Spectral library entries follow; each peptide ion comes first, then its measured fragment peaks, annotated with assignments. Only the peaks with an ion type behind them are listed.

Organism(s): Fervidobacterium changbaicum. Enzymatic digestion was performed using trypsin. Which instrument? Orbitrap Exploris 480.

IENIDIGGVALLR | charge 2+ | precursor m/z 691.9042
1) [913.55, 9999] y9
2) [685.43, 7569] y7
3) [215.14, 5487] a2
4) [243.13, 4126] b2
5) [1140.68, 3811] y11
6) [357.18, 3693] b3
7) [228.13, 3067] internal IGG
8) [798.52, 2885] y8
9) [175.12, 2454] y1
10) [1026.63, 1883] y10
Confidence in the match: very strong

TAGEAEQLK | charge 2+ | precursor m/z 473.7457
1) [129.10, 9999] y1-H2O
2) [145.10, 5683] a2
3) [774.40, 3330] y7
4) [173.09, 2279] b2
5) [588.33, 969] y5
6) [147.11, 957] y1
7) [260.20, 910] y2
8) [845.43, 607] y8
9) [258.11, 520] internal AGE
10) [329.14, 463] internal AEQ
11) [130.09, 406] y1-NH3
12) [717.38, 305] y6
13) [517.30, 303] y4
14) [242.19, 297] y2-H2O
15) [230.11, 284] b3
16) [371.23, 273] y3-NH3
17) [388.26, 250] y3
18) [387.15, 200] internal GEAE
Confidence in the match: very strong

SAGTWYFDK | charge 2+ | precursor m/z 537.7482
1) [131.08, 9999] a2
2) [159.08, 4126] b2
3) [147.11, 3115] y1
4) [129.10, 2651] y1-H2O
5) [916.42, 2617] y7
6) [409.21, 2507] y3
7) [130.09, 1948] y1-NH3
8) [572.27, 1847] y4
9) [262.14, 1670] y2
10) [758.35, 1627] y5
11) [159.09, 1526] W immonium
12) [120.08, 1192] F immonium
13) [136.08, 1011] Y immonium
14) [216.10, 686] b3
15) [898.40, 603] y7-H2O
16) [449.71, 579] y7-H2O 2+
Confidence in the match: very strong